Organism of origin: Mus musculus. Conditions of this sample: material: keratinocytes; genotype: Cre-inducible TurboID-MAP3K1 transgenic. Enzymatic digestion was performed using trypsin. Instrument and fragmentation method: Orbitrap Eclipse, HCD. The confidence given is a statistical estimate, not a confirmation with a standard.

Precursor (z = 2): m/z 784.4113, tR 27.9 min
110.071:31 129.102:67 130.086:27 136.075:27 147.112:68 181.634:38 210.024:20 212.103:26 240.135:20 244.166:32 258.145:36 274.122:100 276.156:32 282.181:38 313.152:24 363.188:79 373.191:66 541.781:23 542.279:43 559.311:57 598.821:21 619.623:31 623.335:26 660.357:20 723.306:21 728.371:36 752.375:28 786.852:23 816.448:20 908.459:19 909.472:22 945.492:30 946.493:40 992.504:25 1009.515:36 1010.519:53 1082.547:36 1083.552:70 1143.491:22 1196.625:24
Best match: LC[+57.0215]VLHEK[+27.9949]TPVSEK
Probability: 90%
Modified residues: carbamidomethylation on C2 and formylation on K7; Molecular formula: C68H114N18O22S; Share of listed intensity explained: 58%; Bonds covered: 10 of 12; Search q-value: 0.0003; Source protein: Albumin (ALB, P02769); Residues: 483-495; Protein's organism: Bos taurus
Annotation:
m/z 110.071: Imm-H
m/z 129.102: y1-H2O
m/z 130.086: y1-NH3
m/z 147.112: y1
m/z 258.145: y2-H2O
m/z 274.122: b2
m/z 276.156: y2
m/z 363.188: y3
m/z 373.191: b3
m/z 541.781: y9++
m/z 542.279: y5-NH3
m/z 559.311: y5
m/z 623.335: b5
m/z 660.357: y6
m/z 752.375: b6
m/z 816.448: y7
m/z 908.459: b7
m/z 945.492: y8
m/z 1009.515: b8
m/z 1082.547: y9